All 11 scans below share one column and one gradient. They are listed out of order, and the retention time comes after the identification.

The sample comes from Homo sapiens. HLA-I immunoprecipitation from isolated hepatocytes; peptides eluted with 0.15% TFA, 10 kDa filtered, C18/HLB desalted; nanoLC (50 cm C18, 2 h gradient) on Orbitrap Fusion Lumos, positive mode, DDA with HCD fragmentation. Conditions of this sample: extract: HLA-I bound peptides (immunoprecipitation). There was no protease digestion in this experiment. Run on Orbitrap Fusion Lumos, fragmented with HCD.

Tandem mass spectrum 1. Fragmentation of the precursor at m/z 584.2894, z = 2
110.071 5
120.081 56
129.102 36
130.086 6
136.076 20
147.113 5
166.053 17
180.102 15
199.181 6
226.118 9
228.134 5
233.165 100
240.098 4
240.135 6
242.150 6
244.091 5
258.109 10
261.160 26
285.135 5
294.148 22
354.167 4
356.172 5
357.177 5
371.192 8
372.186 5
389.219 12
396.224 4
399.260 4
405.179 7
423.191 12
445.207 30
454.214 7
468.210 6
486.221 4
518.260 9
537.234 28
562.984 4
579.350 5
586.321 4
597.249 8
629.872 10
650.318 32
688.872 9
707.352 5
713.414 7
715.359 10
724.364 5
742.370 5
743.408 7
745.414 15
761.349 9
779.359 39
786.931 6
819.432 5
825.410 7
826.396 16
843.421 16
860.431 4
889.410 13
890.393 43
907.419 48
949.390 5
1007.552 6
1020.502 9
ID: FLQELNEKM(+15.99) - firm, 99%
Interpreted peaks:
233.165 → a2
120.081 → imm. F
907.419 → y7
890.393 → y7-NH3
779.359 → y6
650.318 → y5
445.207 → y7-H2O²⁺
537.234 → y4
261.160 → b2
294.148 → y2
166.053 → y1
843.421 → y7-CH4SO
889.410 → y7-H2O
423.191 → y3
389.219 → b3
258.109 → internal-QE
715.359 → y6-CH4SO
1020.502 → y8
761.349 → y6-H2O
518.260 → b4
371.192 → internal-LQE
454.214 → y7²⁺
405.179 → y3-H2O
242.150 → internal-LQ
372.186 → internal-NEK
357.177 → internal-ELN
244.091 → internal-NE
228.134 → internal-LN
486.221 → internal-ELNE
586.321 → y5-CH4SO
240.098 → internal-QE-H2O
RT: 47.9 min

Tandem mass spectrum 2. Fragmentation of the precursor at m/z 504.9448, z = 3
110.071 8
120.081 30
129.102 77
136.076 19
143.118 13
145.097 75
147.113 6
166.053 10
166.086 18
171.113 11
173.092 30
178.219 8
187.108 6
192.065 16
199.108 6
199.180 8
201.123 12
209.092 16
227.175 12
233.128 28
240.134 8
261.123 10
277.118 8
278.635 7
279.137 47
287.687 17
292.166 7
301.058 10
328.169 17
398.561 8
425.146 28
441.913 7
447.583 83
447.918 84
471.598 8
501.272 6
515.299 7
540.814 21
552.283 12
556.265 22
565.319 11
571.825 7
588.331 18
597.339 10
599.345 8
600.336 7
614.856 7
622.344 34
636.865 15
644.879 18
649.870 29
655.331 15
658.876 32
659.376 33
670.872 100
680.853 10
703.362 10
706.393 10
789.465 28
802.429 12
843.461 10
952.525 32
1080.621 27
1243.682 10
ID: TAPYKYPRKIEF - firm, 99%
Interpreted peaks:
670.872 → y10²⁺
447.918 → y10³⁺ M+1
447.583 → y10³⁺
145.097 → a2
622.344 → y9²⁺
952.525 → y7
120.081 → imm. F
173.092 → b2
789.465 → y6
1080.621 → y8
540.814 → y8²⁺
136.076 → imm. Y
166.086 → y1
552.283 → internal-PYKY
1243.682 → y9
706.393 → y11²⁺
277.118 → y2-H2O
RT: 49.1 min

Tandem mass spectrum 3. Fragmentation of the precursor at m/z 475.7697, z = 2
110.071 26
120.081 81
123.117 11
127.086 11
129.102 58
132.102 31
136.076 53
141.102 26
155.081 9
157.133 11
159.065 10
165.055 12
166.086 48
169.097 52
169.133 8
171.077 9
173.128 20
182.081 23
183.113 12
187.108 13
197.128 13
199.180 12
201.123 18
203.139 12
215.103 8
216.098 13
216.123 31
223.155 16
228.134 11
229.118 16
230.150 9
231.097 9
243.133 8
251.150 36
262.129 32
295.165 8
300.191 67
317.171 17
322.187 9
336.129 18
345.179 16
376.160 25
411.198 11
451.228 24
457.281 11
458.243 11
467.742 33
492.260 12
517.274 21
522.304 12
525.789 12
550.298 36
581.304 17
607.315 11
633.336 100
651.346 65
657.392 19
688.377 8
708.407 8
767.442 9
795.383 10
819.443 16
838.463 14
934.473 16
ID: HLAEVTPAL - firm, 99%
Interpreted peaks:
633.336 → b6-H2O
300.191 → y3
651.346 → b6
251.150 → b2
550.298 → b5
132.102 → y1
110.071 → imm. H
451.228 → b4
317.171 → b6-H2O²⁺
819.443 → b8
223.155 → a2
203.139 → y2
522.304 → a5
322.187 → b3
RT: 55.1 min

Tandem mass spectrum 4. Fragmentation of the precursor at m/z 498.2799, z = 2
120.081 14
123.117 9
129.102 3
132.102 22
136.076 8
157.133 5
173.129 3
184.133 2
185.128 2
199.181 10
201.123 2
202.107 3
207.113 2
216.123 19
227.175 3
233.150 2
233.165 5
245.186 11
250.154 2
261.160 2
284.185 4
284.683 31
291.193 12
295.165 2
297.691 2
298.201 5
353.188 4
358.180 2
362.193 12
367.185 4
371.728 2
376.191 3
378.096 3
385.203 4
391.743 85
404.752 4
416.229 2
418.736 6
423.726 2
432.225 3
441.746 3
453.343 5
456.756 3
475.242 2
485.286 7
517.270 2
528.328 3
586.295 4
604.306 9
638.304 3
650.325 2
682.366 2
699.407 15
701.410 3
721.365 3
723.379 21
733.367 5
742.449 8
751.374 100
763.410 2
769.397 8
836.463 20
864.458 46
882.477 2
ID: TSRATSFLL - firm, 99%
Interpreted peaks:
751.374 → b7
864.458 → b8
132.102 → y1
723.379 → a7
836.463 → a8
120.081 → imm. F
245.186 → y2
604.306 → b6
733.367 → b7-H2O
586.295 → b6-H2O
367.185 → b7-H2O²⁺
227.175 → y2-H2O
376.191 → b7²⁺
416.229 → b4
517.270 → b5
423.726 → b8-H2O²⁺
RT: 65.5 min

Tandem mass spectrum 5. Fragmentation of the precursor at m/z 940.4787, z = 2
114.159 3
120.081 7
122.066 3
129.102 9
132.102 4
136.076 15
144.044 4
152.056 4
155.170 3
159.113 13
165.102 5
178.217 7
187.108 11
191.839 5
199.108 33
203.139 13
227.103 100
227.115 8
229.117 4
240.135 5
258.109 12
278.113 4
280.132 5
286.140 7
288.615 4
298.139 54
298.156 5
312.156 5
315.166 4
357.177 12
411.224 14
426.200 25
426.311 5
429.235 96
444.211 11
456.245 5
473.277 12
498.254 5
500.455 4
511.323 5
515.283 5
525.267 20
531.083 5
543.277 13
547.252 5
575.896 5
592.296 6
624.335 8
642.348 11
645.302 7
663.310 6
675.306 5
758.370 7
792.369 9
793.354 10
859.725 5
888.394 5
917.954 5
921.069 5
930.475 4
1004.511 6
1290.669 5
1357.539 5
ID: SVAGEVVFNTGLGGYPEAI - firm, 99%
Interpreted peaks:
429.235 → y4
298.139 → internal-PEA
426.200 → b5-H2O
525.267 → b6-H2O
136.076 → imm. Y
411.224 → y4-H2O
543.277 → b6
159.113 → a2
203.139 → y2
357.177 → internal-VAGE
258.109 → internal-AGE
187.108 → b2
444.211 → b5
642.348 → b7
624.335 → b7-H2O
286.140 → internal-GEV
120.081 → imm. F
1004.511 → b10
592.296 → y5
515.283 → a6
240.135 → b3-H2O
278.113 → internal-GGY
132.102 → y1
315.166 → b4
RT: 88.4 min

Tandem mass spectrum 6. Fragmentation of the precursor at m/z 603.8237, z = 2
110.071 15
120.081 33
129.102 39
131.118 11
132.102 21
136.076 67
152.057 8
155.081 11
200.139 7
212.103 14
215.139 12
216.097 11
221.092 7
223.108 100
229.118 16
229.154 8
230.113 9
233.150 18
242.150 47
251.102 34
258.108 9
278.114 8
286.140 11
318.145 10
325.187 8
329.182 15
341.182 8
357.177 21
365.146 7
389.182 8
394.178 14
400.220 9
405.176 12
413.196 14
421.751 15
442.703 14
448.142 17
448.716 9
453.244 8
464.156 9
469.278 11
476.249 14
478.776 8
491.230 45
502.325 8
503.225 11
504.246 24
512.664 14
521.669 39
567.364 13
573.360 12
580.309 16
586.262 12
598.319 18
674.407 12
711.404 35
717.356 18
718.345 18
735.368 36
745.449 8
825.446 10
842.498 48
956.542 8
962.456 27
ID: SYNPATAKEII - firm, 99%
Interpreted peaks:
223.108 → a2
136.076 → imm. Y
842.498 → y8
251.102 → b2
962.456 → b9
132.102 → y1
598.319 → internal-PATAKE
421.751 → y8²⁺
329.182 → internal-AKE
674.407 → y6
573.360 → y5
469.278 → internal-PATAK
478.776 → y9²⁺
956.542 → y9
745.449 → y7
341.182 → internal-PATA
502.325 → y4
365.146 → b3
RT: 54.7 min

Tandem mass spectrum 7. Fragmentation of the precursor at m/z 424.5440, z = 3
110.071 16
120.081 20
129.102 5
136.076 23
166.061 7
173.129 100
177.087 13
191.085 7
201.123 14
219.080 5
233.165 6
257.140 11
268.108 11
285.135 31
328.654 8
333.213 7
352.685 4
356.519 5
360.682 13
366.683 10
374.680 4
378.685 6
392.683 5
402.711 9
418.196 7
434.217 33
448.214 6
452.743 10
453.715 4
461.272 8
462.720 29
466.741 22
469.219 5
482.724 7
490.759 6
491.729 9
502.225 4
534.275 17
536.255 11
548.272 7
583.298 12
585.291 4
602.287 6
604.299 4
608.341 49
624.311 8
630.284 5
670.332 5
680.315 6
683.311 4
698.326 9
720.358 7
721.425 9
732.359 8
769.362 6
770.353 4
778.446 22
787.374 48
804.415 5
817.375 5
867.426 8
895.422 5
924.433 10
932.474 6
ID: SLFHYRQYSA - firm, 99%
Interpreted peaks:
173.129 → a2
787.374 → y6
285.135 → internal-FH
462.720 → y7²⁺
136.076 → imm. Y
466.741 → b7²⁺
120.081 → imm. F
110.071 → imm. H
201.123 → b2
177.087 → y2
257.140 → internal-FH-CO
536.255 → y8²⁺
924.433 → y7
402.711 → b6²⁺
624.311 → y5
548.272 → b8²⁺
932.474 → b7
769.362 → y6-H2O
804.415 → b6
453.715 → y7-H2O²⁺
585.291 → internal-HYRQ
770.353 → y6-NH3
604.299 → internal-FHYR
RT: 49.8 min

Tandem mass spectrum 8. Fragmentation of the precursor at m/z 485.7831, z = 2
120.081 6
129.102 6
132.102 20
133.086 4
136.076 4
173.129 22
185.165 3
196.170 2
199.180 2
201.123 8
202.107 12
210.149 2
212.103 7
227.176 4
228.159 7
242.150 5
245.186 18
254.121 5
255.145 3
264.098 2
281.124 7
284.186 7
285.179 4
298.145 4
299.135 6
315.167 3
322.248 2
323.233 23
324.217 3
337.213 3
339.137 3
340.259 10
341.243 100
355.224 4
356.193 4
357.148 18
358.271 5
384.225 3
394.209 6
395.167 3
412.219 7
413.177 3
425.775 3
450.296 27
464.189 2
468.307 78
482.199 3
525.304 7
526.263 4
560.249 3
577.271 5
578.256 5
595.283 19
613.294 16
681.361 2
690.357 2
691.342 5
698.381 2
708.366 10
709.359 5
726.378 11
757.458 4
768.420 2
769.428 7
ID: ISNPNSIIL - firm, 99%
Interpreted peaks:
173.129 → a2
132.102 → y1
595.283 → b6-H2O
245.186 → y2
613.294 → b6
726.378 → b7
340.259 → y3-H2O
708.366 → b7-H2O
201.123 → b2
412.219 → b4
525.304 → internal-PNSII
281.124 → internal-SNP-H2O
299.135 → internal-SNP
394.209 → b4-H2O
358.271 → y3
709.359 → b7-NH3
526.263 → b5
227.176 → y2-H2O
315.167 → b3
384.225 → a4
413.177 → internal-SNPN
698.381 → a7
RT: 71.1 min

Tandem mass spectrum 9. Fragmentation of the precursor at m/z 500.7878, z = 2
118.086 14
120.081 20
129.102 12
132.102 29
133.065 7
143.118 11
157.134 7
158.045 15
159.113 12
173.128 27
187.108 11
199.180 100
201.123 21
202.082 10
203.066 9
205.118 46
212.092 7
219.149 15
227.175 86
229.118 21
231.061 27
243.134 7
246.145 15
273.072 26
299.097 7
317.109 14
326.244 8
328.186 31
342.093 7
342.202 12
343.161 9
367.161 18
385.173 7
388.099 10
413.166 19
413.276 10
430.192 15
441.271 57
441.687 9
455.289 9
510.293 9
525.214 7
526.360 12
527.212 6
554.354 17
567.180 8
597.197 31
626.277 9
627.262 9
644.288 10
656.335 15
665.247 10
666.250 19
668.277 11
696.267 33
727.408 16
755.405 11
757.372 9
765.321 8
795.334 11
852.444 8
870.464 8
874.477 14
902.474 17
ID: ILVDISNNL - firm, 99%
Interpreted peaks:
199.180 → a2
227.175 → b2
441.271 → b4
328.186 → internal-LVD
132.102 → y1
229.118 → y2-NH3
554.354 → b5
246.145 → y2
430.192 → y4-NH3
526.360 → a5
413.276 → a4
343.161 → y3-NH3
757.372 → y7-NH3
870.464 → y8-NH3
326.244 → b3
852.444 → b8-NH3
RT: 76.0 min

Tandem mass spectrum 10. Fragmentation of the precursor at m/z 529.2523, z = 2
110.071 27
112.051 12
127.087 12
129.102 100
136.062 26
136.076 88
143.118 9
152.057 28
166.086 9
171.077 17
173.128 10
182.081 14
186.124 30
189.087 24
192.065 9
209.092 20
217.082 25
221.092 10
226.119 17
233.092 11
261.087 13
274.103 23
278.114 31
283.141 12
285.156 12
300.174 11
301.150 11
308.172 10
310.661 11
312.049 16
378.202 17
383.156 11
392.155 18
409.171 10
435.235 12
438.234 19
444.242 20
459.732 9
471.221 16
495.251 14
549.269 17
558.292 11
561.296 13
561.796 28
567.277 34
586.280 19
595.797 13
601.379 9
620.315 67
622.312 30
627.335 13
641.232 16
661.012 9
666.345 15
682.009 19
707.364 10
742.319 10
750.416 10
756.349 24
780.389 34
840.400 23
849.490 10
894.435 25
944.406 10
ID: YNNVEAGKY - firm, 99%
Interpreted peaks:
136.076 → imm. Y
780.389 → y7
567.277 → y5
278.114 → b2
894.435 → y8
438.234 → y4
392.155 → b3
549.269 → y5-H2O
666.345 → y6
182.081 → y1
261.087 → b2-NH3
RT: 34.6 min

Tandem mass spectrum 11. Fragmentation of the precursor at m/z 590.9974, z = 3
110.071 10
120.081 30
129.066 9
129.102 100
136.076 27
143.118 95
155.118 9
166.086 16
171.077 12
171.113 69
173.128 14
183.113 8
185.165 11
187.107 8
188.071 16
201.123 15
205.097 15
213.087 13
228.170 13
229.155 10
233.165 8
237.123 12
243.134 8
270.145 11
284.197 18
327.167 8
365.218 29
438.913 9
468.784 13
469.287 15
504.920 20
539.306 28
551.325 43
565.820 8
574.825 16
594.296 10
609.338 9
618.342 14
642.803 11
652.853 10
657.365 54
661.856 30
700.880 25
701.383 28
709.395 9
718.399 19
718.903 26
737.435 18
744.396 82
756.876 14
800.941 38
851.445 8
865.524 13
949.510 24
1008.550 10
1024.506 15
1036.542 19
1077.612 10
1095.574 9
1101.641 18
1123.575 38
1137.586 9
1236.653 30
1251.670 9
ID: AVISSPDPVRGEVVKAF - firm, 99%
Interpreted peaks:
143.118 → a2
744.396 → y14²⁺
171.113 → b2
657.365 → y12²⁺
551.325 → y10²⁺
800.941 → y15²⁺
120.081 → imm. F
365.218 → y3
701.383 → y13²⁺ M+1
700.880 → y13²⁺
1101.641 → y10
284.197 → b3
166.086 → y1
237.123 → y2
183.113 → y3²⁺
RT: 61.8 min